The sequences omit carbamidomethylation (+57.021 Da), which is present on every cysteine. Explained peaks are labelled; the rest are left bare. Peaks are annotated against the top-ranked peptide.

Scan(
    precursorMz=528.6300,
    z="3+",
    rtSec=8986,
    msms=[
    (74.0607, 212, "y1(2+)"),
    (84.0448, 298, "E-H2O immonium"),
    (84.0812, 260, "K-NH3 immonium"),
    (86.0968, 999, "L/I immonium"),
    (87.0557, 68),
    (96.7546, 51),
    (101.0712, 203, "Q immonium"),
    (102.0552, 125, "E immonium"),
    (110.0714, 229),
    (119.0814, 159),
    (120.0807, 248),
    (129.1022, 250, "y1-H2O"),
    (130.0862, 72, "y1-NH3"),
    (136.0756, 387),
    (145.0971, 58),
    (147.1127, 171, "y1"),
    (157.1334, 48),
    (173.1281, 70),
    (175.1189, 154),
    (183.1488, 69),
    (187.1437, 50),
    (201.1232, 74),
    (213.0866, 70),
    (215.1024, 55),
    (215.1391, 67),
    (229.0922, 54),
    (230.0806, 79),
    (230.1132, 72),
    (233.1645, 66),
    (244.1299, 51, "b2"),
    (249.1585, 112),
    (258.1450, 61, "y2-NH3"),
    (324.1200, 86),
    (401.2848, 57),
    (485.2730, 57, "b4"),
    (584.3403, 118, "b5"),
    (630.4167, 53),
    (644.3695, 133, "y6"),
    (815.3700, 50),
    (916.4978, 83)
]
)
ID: KDQLVQEVGQALQK (90%)
Elemental formula: C68H118N20O23 | Calculated mass: 1582.8679 Da | Share of listed intensity explained: 54% | Bond coverage: 5 of 13 | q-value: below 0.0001 | Order not shown by the fragments: K1-D2, Q3-L4, Q6-V8, G9-Q13

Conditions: The sample was sourced from Trichoplax sp. H2. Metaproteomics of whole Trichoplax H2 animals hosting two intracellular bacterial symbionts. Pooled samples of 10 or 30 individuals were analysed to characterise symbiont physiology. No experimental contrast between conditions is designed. Experimental condition: material: whole animals. Digestion enzyme: trypsin. The instrument was Q Exactive, and the fragmentation method was HCD.